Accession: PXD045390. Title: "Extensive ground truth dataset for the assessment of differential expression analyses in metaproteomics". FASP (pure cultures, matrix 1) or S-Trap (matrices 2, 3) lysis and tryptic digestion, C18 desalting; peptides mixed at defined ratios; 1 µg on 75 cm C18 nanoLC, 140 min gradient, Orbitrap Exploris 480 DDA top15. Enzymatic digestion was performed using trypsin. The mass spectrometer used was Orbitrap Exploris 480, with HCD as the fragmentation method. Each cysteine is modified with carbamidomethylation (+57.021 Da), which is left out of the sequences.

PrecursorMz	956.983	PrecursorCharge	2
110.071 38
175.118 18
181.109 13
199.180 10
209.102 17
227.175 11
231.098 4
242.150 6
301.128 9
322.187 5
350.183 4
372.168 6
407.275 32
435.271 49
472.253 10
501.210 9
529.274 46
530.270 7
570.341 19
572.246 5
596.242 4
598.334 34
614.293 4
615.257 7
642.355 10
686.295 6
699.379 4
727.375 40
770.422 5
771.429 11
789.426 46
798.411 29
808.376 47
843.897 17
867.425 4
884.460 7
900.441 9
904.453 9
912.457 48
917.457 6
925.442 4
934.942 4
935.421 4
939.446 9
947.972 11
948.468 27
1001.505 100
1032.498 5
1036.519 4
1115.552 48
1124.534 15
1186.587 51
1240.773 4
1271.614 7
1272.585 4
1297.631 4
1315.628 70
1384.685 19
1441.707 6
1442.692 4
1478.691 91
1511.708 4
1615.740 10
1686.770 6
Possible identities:
  LLAHYEANPDFIGPAER (99%)
PTMs: none; Elemental formula: C87H129N23O26; Monoisotopic mass: 1911.9479 Da; Explained intensity: 90%; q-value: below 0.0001; Order not fixed by the main ion series: P14-E16
Ions assigned: 110.071 is imm H, 175.118 is y1, 181.109 is int(AH-CO), 199.180 is a2, 209.102 is int(AH), 227.175 is b2, 301.128 is int(HY), 322.187 is int(LAH), 372.168 is int(AHY), 407.275 is a4, 435.271 is b4, 472.253 is y4, 501.210 is int(AHYE), 529.274 is y5, 570.341 is a5, 598.334 is b5, 642.355 is y6, 699.379 is a6, 727.375 is b6, 770.422 is a7, 789.426 is y7, 798.411 is b7, 808.376 is y14(2+), 843.897 is y15(2+), 884.460 is a8, 900.441 is y16(2+), 904.453 is y8, 912.457 is b8, 947.972 is parent-H2O(2+), 948.468 is parent-NH3(2+), 1001.505 is y9, 1115.552 is y10, 1124.534 is b10, 1186.587 is y11, 1271.614 is b11, 1297.631 is y12-H2O, 1315.628 is y12, 1384.685 is b12, 1441.707 is b13, 1478.691 is y13, 1615.740 is y14, 1686.770 is y15